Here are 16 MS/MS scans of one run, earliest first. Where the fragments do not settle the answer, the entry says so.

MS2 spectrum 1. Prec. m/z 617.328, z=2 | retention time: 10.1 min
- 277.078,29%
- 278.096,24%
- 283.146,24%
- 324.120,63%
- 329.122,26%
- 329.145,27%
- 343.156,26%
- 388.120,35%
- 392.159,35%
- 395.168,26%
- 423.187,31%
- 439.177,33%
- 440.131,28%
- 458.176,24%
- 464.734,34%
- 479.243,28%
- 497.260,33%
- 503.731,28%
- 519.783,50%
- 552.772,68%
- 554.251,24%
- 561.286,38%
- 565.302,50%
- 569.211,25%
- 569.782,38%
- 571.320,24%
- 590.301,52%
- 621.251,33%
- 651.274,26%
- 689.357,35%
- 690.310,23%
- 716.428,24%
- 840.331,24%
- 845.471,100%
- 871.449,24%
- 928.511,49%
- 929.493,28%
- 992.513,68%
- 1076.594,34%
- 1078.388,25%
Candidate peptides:
1. LQM[Oxidation]EVNDIKK, probability 90%
Peak annotations:
y6: 716.428
y7: 845.471
y8-CH4SO: 928.511
y8: 992.513

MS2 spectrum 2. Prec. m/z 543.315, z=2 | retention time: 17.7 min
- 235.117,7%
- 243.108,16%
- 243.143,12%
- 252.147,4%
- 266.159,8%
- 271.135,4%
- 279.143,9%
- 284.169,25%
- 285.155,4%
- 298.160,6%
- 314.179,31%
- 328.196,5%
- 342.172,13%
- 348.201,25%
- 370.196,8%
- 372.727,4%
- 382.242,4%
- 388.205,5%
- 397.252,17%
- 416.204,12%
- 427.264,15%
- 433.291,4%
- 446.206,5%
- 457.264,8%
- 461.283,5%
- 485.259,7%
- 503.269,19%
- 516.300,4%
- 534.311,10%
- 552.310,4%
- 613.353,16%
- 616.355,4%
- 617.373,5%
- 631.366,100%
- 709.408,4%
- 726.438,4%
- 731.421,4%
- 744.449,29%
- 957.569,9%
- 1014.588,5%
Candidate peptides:
1. NAGVPLIHHK, probability 45%
2. NAGPVLIHHK, probability 30%
3. something else, probability 25%
The order of two neighbouring residues is in doubt.
Peak annotations (first sequence):
b3: 243.108
y2-H2O: 266.159
y2: 284.169
a4: 314.179
b4: 342.172
y6 2+: 372.727
int IHH: 388.205
int PLIH: 461.283
y4-H2O: 516.300
y4: 534.311
b6: 552.310
y6: 744.449

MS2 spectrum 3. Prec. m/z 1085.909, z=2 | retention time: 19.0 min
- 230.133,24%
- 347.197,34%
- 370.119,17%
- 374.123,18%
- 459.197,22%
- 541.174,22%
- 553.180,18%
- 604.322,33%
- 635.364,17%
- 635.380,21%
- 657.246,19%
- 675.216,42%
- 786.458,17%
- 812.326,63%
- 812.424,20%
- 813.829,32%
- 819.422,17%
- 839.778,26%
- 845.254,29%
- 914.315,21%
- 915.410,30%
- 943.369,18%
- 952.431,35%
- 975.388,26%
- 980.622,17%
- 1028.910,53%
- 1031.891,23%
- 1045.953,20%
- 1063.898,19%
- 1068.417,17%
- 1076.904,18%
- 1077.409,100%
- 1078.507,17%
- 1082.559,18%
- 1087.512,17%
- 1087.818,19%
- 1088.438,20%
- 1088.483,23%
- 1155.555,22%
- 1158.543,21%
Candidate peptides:
1. DGNTC[Carbamidomethyl]HC[Carbamidomethyl]QC[Carbamidomethyl]STMDWATAR, probability 60%
2. something else, probability 40%
Peak annotations:
y3: 347.197
y5: 604.322
y13 2+: 812.326
b7: 845.254
p-H2O 2+: 1076.904
p-NH3 2+: 1077.409

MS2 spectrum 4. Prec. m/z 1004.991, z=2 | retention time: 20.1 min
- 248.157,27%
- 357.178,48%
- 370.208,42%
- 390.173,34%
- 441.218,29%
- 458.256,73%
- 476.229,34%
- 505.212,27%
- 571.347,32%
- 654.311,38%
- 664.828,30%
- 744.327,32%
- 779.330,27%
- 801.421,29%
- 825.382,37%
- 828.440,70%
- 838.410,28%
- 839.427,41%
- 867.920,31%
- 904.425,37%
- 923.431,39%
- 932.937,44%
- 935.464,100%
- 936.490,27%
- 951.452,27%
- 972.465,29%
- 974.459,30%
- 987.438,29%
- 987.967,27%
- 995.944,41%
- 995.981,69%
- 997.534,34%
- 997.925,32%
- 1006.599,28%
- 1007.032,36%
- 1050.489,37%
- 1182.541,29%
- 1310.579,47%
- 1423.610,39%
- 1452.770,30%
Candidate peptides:
1. SLKELQEMDKDDESLTK, probability 90%
Peak annotations:
y2: 248.157
b4: 458.256
b5: 571.347
b7: 828.440
b16-NH3 2+: 923.431
y8: 935.464
p-H2O 2+: 995.981
y9: 1050.489
y11: 1310.579

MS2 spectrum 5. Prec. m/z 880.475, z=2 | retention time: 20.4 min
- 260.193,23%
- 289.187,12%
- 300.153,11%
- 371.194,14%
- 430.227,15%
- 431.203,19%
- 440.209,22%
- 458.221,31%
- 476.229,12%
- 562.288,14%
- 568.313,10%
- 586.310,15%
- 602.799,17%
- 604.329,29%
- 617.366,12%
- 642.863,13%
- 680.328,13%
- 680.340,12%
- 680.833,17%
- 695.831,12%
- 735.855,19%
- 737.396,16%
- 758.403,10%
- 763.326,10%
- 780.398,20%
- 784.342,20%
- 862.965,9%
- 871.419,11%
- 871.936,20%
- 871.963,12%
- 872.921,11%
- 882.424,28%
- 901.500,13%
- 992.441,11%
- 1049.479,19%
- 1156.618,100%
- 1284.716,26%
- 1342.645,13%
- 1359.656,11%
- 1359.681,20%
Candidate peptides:
1. SLSSTKPTVNEQDLLK, probability 90%
Peak annotations:
y2: 260.193
b5-H2O: 458.221
b5: 476.229
b6-H2O: 586.310
b6: 604.329
y11 2+: 642.863
p-NH3 2+: 871.963
b9: 901.500
y10: 1156.618
y11: 1284.716

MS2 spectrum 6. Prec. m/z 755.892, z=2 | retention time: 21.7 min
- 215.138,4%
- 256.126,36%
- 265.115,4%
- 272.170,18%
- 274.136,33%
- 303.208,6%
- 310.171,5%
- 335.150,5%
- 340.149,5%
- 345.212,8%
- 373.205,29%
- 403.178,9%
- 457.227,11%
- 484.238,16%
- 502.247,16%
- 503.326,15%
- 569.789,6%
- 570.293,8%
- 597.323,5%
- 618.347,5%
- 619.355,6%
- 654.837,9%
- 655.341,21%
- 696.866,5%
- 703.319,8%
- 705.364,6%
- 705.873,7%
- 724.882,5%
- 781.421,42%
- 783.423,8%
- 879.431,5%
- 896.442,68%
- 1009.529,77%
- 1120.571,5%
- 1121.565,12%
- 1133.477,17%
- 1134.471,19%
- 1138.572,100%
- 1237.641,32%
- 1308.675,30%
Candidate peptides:
1. TTAVEIDYDSLKR, probability 99%
Peak annotations:
b3-H2O: 256.126
b3: 274.136
a4: 345.212
b4: 373.205
int VEID: 457.227
b5-H2O: 484.238
b5: 502.247
y4: 503.326
y9 2+: 569.789
y9 2+ isotope: 570.293
b6-H2O: 597.323
y5: 618.347
y11 2+: 654.837
y12 2+: 705.364
y6: 781.421
y7-NH3: 879.431
y7: 896.442
y8: 1009.529
y9-H2O: 1120.571
y9: 1138.572
y10: 1237.641
y11: 1308.675

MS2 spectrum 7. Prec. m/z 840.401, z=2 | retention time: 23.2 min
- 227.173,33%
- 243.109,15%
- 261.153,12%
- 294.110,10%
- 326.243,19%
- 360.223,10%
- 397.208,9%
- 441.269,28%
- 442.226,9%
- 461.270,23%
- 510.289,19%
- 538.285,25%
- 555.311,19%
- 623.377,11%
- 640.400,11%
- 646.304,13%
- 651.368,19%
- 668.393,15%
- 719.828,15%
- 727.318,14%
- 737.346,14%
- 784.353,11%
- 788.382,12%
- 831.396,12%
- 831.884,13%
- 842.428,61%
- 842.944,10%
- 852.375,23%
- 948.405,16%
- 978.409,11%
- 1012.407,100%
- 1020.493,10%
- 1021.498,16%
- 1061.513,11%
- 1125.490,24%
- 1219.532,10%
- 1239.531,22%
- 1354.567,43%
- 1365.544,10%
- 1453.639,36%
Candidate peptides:
1. ILVDNLC[Carbamidomethyl]DM[Oxidation]ETVNK, probability 99%
Peak annotations:
b2: 227.173
y2: 261.153
b3: 326.243
y3: 360.223
b4: 441.269
int LVDN: 442.226
y4: 461.270
b5-NH3: 538.285
b5: 555.311
a6: 640.400
b6-NH3: 651.368
b6: 668.393
y12 2+: 727.318
y6: 737.346
y7-CH4SO: 788.382
p-H2O 2+: 831.396
p-NH3 2+: 831.884
y7: 852.375
y8-CH4SO: 948.405
y8: 1012.407
y9: 1125.490
b10: 1219.532
y10: 1239.531
y11: 1354.567
y12: 1453.639

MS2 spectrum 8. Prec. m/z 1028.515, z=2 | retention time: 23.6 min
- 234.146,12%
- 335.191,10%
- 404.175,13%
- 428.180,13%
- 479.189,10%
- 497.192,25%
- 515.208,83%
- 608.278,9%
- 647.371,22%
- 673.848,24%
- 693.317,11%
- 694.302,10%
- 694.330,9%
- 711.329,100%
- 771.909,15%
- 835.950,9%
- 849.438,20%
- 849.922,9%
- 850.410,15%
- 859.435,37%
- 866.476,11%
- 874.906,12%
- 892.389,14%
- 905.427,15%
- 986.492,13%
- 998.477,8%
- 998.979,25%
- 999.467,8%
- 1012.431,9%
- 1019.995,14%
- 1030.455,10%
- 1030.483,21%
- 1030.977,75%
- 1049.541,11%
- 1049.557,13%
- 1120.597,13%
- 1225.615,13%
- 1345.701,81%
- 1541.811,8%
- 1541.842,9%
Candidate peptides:
1. SPSDQPVPQASISDAGALTSK, probability 90%
Peak annotations:
y2: 234.146
y3: 335.191
int PSDQ: 428.180
b5-H2O: 497.192
b5: 515.208
y7: 647.371
b7-H2O: 693.317
b7-NH3: 694.302
b7: 711.329
y9: 849.438
p-NH3 2+: 1019.995
y11: 1049.541
y12: 1120.597
y14: 1345.701
y16: 1541.811

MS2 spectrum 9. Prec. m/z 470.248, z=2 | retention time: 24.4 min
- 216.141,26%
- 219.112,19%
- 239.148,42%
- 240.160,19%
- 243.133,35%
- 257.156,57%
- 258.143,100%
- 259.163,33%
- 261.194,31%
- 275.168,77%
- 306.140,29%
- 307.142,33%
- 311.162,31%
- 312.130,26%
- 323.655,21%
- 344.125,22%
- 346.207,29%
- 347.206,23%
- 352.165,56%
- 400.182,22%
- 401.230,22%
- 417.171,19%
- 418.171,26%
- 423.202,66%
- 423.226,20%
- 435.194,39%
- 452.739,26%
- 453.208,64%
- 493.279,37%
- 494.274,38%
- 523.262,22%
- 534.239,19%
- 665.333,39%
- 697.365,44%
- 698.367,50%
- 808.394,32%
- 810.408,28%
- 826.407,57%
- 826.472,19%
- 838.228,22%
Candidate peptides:
1. LEGFFAQK, probability 99%
Peak annotations:
b2: 243.133
y2-NH3: 258.143
y2: 275.168
y3: 346.207
int GFF: 352.165
int GFFA: 423.202
y4: 493.279
b6: 665.333
y6: 697.365
y7-H2O: 808.394
y7: 826.407

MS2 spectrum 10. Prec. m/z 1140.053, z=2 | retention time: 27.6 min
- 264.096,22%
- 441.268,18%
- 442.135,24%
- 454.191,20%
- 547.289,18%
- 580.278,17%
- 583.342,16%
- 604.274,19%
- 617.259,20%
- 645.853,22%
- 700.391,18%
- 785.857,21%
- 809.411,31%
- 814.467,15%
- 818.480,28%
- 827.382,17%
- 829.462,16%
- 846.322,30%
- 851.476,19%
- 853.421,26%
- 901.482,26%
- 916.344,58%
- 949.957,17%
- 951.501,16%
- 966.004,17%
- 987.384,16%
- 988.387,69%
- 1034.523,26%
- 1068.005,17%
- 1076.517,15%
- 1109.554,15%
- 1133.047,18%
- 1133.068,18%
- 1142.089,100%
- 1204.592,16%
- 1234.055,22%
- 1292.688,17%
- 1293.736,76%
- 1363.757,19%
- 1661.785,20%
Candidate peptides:
1. DPSC[Carbamidomethyl]GQEAAAPSGPQLQVLEPK, probability 60%
2. something else, probability 40%
Peak annotations:
b4-H2O: 442.135
y18-H2O 2+: 901.482
b9: 916.344
b10: 987.384
y13: 1363.757

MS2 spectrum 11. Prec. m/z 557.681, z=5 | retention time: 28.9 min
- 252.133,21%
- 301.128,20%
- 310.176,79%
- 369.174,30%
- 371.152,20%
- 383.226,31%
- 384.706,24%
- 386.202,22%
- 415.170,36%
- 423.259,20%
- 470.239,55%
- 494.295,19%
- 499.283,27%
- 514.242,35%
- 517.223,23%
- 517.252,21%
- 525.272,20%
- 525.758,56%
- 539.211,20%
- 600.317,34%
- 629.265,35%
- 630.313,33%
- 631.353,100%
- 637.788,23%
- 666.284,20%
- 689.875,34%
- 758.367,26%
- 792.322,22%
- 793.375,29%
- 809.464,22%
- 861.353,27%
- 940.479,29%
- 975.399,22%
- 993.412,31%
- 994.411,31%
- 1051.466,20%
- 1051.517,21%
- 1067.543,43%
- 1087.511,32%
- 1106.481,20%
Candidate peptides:
1. ALSNLIDVYHNYSNIQGNHHALYK, probability 90%
Peak annotations:
y2: 310.176
b4-NH3: 369.174
y6 2+: 384.706
b4: 386.202
int YHN: 415.170
y3: 423.259
y8 2+: 470.239
y4: 494.295
b5: 499.283
int VYHN: 514.242
y9-NH3 2+: 525.758
y5: 631.353
y9: 1067.543

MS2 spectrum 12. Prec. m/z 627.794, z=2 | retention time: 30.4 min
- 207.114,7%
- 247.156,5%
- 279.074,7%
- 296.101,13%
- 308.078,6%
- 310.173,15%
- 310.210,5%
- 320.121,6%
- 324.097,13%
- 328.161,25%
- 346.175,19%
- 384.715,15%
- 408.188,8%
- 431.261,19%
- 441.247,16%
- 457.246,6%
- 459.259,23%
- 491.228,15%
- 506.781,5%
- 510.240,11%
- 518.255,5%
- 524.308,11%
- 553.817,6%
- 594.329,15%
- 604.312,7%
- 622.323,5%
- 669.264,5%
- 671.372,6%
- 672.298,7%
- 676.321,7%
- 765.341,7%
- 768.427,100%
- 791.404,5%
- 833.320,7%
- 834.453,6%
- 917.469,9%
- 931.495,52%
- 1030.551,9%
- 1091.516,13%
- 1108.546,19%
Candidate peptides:
1. YC[Carbamidomethyl]YPFTIYK, probability 99%
Peak annotations:
a2: 296.101
y2: 310.173
b2: 324.097
int PFT-H2O: 328.161
int PFT: 346.175
y6 2+: 384.715
int YPF: 408.188
y7-H2O 2+: 457.246
int PFTI: 459.259
y4: 524.308
int PFTIY: 622.323
y5: 671.372
y6: 768.427
y7: 931.495
y8: 1091.516

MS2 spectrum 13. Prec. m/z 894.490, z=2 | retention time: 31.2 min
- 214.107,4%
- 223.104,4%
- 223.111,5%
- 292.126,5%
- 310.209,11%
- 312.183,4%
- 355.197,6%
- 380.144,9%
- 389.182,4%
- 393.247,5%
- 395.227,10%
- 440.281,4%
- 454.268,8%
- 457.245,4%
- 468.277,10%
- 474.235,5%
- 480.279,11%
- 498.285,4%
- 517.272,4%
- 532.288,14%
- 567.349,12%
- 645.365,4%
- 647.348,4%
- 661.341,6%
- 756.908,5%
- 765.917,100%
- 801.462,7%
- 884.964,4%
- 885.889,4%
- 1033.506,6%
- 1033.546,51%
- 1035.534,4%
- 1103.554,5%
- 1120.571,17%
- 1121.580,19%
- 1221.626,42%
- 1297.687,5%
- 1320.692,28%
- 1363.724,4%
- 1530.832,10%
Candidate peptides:
1. SGIPIVTSPYQIHFTK, probability 99%
Peak annotations:
int YQ: 292.126
int PIV: 310.209
b4: 355.197
int PYQ: 389.182
y3: 395.227
b5: 468.277
y8 2+: 517.272
y4: 532.288
b6: 567.349
y5: 645.365
y13-H2O 2+: 756.908
y13 2+: 765.917
y8: 1033.546
y9-NH3: 1103.554
y9: 1120.571
y9 isotope: 1121.580
y10: 1221.626
y11: 1320.692
y13: 1530.832

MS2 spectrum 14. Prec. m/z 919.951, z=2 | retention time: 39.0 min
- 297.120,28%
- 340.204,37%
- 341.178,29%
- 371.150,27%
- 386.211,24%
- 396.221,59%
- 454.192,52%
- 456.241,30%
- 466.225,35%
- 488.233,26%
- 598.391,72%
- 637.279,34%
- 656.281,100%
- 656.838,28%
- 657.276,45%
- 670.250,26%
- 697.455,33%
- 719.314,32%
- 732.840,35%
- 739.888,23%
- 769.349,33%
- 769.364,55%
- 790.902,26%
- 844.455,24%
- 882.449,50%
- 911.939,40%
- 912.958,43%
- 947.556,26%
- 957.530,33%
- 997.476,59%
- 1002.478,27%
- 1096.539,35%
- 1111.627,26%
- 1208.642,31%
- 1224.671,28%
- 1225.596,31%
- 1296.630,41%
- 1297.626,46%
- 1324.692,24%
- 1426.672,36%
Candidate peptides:
1. NLSVEAEVDLLSYC[Carbamidomethyl]AR, probability 90%
Peak annotations:
b4-H2O: 396.221
y5: 656.281
y6: 769.364
y7: 882.449
y8: 997.476
y9: 1096.539
y10: 1225.596
y11: 1296.630
y11 isotope: 1297.626

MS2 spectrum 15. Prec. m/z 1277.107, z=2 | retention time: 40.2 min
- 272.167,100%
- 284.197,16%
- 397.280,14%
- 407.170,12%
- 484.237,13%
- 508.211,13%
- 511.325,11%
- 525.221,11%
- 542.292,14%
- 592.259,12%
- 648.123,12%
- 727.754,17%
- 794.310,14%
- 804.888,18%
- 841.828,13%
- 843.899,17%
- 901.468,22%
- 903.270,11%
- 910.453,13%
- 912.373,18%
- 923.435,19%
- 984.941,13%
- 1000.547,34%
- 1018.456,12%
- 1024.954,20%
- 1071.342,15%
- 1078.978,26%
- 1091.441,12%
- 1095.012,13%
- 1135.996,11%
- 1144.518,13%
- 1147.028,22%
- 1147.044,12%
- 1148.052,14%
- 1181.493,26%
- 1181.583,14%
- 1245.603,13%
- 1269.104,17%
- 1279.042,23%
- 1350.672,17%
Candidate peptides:
1. ALVIGGEAC[Carbamidomethyl]M[Oxidation]WGEYVDSTNLVPR, probability 90%
Peak annotations:
y2: 272.167
b3: 284.197
b4: 397.280
b6: 511.325
y8: 901.468
y9: 1000.547
b10: 1018.456
y19 2+: 1078.978

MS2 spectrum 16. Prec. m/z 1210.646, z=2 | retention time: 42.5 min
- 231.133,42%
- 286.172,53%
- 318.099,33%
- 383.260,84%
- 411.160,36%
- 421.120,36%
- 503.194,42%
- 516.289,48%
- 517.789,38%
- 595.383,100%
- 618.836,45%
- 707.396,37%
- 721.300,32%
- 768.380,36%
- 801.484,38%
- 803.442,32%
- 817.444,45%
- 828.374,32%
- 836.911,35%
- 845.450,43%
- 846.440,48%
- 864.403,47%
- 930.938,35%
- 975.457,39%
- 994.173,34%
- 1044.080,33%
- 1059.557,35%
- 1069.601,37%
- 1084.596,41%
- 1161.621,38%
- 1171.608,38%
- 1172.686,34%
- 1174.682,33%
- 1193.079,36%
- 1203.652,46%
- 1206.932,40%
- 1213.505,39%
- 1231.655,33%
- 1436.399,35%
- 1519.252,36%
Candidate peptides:
1. VVSPVLSGGYVLGGGAIC[Carbamidomethyl]MELLTK, probability 50%
2. something else, probability 50%
Peak annotations:
y2-NH3: 231.133
b3: 286.172
b6: 595.383
y21-NH3 2+: 1059.557

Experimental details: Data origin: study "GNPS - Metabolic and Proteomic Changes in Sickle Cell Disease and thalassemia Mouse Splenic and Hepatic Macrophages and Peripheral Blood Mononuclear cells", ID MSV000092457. Biological source: Mus musculus. Conditions of this sample: material: spleen macrophages; health: beta-thalassemia; genotype: Hbbth3/+ (heterozygous beta1/beta2 globin deletion). Proteins were proteolysed with trypsin. Spectra from timsTOF Pro 2.